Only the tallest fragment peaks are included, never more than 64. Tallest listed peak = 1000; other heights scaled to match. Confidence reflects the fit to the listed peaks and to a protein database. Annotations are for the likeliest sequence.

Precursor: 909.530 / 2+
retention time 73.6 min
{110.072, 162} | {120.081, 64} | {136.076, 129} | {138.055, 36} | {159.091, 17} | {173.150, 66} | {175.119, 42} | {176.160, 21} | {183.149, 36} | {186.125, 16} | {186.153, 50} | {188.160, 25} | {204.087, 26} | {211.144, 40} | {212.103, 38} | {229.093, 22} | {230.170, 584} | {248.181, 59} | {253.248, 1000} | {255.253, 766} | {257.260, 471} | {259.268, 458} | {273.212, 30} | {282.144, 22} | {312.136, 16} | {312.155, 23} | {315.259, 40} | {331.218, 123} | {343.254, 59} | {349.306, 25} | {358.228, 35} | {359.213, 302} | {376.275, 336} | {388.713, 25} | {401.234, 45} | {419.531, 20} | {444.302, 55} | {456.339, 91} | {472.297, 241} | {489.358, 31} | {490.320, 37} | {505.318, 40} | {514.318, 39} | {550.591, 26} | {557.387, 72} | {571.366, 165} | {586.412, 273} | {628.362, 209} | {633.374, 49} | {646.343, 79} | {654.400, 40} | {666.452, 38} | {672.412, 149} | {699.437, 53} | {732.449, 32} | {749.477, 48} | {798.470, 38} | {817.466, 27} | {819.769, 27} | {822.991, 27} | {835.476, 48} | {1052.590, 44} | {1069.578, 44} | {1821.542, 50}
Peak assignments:
  120.081 immonium F
  136.076 immonium Y
  230.170 whole tag
  331.218 a1
  359.213 b1
  376.275 y1
  444.302 a2
  472.297 b2
  489.358 y2
  571.366 b3
  586.412 y3
  654.400 b4-H2O
  672.412 b4
  732.449 y4-NH3
  749.477 y4
  817.466 b5-H2O
  835.476 b5
  1069.578 b7
Shortlist:
1) [+229.1629]-ELVTYFSYPIK[+229.1629] (prob. 99%)
Monoisotopic mass: 1817.0381 Da
Share of listed intensity explained: 37%
Protein match: Naringenin,2-oxoglutarate 3-dioxygenase (KIW84_043023, A0A9D4XGB9)
Location: 130-140
Organism: Pisum sativum
Measured neutral mass: 1817.045 Da
Stretches of unproven order: F6-S7

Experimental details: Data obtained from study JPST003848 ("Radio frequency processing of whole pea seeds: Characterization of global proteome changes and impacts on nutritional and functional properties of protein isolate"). Sampled organism(s): Lathyrus oleraceus subsp. oleraceus. Digestion enzyme: trypsin. Measurements were performed with Q Exactive as the instrument.